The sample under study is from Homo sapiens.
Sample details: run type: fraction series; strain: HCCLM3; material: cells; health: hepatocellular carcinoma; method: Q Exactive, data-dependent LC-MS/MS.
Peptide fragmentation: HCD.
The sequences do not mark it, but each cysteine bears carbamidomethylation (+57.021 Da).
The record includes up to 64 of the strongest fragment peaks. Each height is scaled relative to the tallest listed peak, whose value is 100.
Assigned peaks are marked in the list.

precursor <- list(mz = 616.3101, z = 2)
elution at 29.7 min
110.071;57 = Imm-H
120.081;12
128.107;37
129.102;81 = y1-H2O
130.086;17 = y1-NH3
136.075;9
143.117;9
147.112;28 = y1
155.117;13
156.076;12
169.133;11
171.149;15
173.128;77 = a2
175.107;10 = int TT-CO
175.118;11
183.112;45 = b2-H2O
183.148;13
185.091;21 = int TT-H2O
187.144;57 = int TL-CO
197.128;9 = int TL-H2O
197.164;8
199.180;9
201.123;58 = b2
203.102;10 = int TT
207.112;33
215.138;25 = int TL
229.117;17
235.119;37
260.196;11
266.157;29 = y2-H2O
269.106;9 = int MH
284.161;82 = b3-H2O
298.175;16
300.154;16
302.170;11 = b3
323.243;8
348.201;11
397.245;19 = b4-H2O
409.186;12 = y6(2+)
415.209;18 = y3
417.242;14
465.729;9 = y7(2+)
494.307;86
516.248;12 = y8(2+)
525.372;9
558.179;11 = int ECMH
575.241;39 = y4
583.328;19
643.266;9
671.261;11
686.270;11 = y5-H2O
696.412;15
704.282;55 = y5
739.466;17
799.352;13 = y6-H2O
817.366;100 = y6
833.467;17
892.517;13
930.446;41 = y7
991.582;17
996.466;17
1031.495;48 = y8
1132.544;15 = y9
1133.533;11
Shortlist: {"VTTLLECMHK": "99%"}
Modifications: only the fixed ones
Elemental formula: C52H90N14O16S2
Calculated mass: 1230.6101 Da
Explained intensity: 65%
Organism: Homo sapiens
Residues whose order the peaks leave open: M8-H9